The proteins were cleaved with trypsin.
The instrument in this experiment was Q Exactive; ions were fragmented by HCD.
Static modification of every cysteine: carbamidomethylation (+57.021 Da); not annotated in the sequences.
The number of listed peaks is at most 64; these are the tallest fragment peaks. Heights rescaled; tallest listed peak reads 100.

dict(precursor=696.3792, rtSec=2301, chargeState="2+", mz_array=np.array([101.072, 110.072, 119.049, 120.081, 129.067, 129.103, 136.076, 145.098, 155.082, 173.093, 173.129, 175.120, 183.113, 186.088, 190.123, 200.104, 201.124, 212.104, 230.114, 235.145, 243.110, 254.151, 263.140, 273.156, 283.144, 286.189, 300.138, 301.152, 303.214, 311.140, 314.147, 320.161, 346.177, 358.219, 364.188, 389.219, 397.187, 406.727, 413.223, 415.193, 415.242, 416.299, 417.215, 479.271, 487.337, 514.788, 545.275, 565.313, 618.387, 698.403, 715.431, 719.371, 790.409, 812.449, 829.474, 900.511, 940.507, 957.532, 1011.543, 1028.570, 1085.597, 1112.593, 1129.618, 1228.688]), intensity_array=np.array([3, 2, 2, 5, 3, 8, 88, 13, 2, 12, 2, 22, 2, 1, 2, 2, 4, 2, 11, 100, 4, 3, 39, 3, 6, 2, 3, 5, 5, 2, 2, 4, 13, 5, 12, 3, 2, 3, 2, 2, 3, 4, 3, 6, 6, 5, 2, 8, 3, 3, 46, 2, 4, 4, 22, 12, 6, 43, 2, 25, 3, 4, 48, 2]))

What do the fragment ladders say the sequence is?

The precursor ion at m/z 696.3792 carries charge 2+, so its neutral mass is 1390.744 Da.

y ladder as read from the C-terminus, with water plus a proton (19.018) as the base:
y1 175.120: +156.102 = R
y2 303.214: +128.094 = K
y3 416.299: +113.085 = L/I
y4 487.337: +71.038 = A
y6 715.431: +228.094 = a gap, perhaps D + L/I, or E + V, or M + P, or N + N
y7 829.474: +114.043 = N
y8 900.511: +71.037 = A
y9 957.532: +57.021 = G
y10 1028.570: +71.038 = A
y11 1129.618: +101.048 = T
y12 1228.688: +99.070 = V
Subtracting the last y ion from MH+: 163.06 = Y

Stepping through the b ions from the N-terminus, beginning from a proton (1.007):
b2 263.140: +262.133 = a gap, perhaps V + Y
b3 364.188: +101.048 = T

Putting the steps together: YVTAGAN[gap 228.094]ALKR. This is not a full sequence. I and L are not distinguished.

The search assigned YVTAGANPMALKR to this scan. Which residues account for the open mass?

228.094 = PM (calculated 228.093)
Its calculated mass is 1390.739 Da, and the precursor gives 1390.744.

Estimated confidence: 0.99
Ion assignments: y1 (175.120) | y2 (303.214) | y3 (416.299) | y4 (487.337) | y6 (715.431) | y6^2 (358.219) | y7 (829.474) | y7^2 (415.242) | y8 (900.511) | y9 (957.532) | y9^2 (479.271) | y10 (1028.570) | y10^2 (514.788) | y11 (1129.618) | y11^2 (565.313) | y12 (1228.688) | b2 (263.140) | b3 (364.188) | y2-NH3 (286.189) | y6-NH3 (698.403) | y7-NH3 (812.449) | y7-NH3^2 (406.727) | y9-NH3 (940.507) | y10-NH3 (1011.543) | y11-NH3 (1112.593) | b3-H2O (346.177) | b4-H2O (417.215) | b6-H2O (545.275) | a2 (235.145) | int AG-CO (101.072) | int AG (129.067) | int TA-CO (145.098) | int TA-H2O (155.082) | int TA (173.093) | int VT-CO (173.129) | int VT-H2O (183.113) | int AN (186.088) | int AGA (200.104) | int VT (201.124) | int NP (212.104) | int TAG (230.114) | int GAN (243.110) | int PMA (300.138) | int TAGA (301.152) | int AGAN (314.147) | int PMAL (413.223) | Y immonium (136.076)